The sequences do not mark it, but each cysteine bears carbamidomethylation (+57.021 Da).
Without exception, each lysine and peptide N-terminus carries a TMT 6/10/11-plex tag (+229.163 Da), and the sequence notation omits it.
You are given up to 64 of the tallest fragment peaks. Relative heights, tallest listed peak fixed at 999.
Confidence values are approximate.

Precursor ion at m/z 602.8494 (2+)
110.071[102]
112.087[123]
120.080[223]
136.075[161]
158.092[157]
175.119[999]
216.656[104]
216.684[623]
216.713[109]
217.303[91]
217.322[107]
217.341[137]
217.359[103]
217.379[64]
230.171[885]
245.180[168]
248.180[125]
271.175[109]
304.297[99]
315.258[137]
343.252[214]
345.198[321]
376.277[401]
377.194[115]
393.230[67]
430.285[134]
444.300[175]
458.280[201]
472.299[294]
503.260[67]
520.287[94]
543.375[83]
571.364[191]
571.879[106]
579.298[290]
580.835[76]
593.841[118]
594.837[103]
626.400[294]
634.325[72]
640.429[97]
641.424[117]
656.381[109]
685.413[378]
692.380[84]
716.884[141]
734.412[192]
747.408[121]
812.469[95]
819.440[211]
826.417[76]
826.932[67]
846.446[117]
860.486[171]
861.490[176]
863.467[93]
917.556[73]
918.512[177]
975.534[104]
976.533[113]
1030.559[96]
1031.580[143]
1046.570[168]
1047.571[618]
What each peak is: y1 (175.119), intact tag (230.171), b4 (685.413), b1 (345.198), Imm-F (120.080), b2 (458.280), b3 (571.364), y7 iso1 (861.490), y7 (860.486), y1-17 (158.092), a2 (430.285), Imm-R-17 (112.087), y6 (747.408), prec-18^2+ (593.841), b7 (1030.559), y4 (520.287), a3 (543.375), y5 (634.325), y4-17 (503.260)
Likeliest peptide: DIINPTFR
Confidence: almost certain, 99%
Also possible: n/a
PTMs: only the fixed ones
Formula: C52[13C]4H90N13[15N]O15
Share of listed intensity explained: 39%
Bond coverage: 5 of 7
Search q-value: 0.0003
Observed mass: 1203.684 Da

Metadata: Sample source (organism): Rattus norvegicus. Sample conditions: material: adenohypophysis; multiplexed conditions: negative control and GnRH (gonadorelin) treated. The protease used was trypsin. MS/MS on Q Exactive HF, fragmentation by HCD.